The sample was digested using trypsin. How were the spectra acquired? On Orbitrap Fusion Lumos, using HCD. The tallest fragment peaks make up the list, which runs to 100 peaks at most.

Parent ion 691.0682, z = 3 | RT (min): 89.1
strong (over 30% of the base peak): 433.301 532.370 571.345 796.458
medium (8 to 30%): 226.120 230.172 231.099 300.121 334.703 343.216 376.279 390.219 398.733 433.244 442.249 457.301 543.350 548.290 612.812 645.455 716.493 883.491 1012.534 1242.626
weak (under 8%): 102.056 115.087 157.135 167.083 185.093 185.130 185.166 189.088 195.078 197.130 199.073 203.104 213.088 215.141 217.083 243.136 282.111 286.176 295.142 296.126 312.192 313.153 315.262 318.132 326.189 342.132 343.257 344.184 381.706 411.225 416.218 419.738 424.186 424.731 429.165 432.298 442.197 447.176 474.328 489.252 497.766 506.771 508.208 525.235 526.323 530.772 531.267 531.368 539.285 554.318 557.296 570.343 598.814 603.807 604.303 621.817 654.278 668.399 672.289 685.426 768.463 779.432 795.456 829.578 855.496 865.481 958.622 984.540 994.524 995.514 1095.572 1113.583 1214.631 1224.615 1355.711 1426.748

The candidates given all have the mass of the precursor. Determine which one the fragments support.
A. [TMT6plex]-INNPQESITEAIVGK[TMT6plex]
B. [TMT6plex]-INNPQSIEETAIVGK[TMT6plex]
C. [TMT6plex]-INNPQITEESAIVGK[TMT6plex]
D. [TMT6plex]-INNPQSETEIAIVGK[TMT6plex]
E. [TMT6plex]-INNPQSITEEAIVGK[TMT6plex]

[TMT6plex]-INNPQSETEIAIVGK[TMT6plex], choice D.

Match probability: 0.99
Ion assignments: {"102.056": "Imm-E", "157.135": "internal IA-CO", "185.130": "internal IA", "189.088": "internal SE-CO", "199.073": "internal SE-H2O", "203.104": "internal ET-CO", "213.088": "internal ET-H2O", "215.141": "internal EI-CO", "217.083": "internal SE", "226.120": "internal PQ", "230.172": "intact tag", "231.099": "internal ET", "243.136": "internal EI", "295.142": "internal PQS-H2O", "300.121": "internal SET-H2O", "313.153": "internal PQS", "315.262": "a1", "318.132": "internal SET", "343.257": "b1", "344.184": "internal TEI", "376.279": "y1", "433.301": "y2", "442.197": "internal PQSE", "447.176": "internal SETE", "457.301": "b2", "532.370": "y3", "543.350": "a3", "554.318": "b3-NH3", "571.345": "b3", "645.455": "y4", "668.399": "b4", "672.289": "internal PQSETE", "716.493": "y5", "768.463": "a5", "779.432": "b5-NH3", "796.458": "b5", "829.578": "y6", "855.496": "a6", "865.481": "b6-H2O", "883.491": "b6", "958.622": "y7", "984.540": "a7", "994.524": "b7-H2O", "995.514": "b7-NH3", "1012.534": "b7", "1095.572": "b8-H2O", "1113.583": "b8", "1214.631": "a9", "1224.615": "b9-H2O", "1242.626": "b9", "1355.711": "b10", "1426.748": "b11"}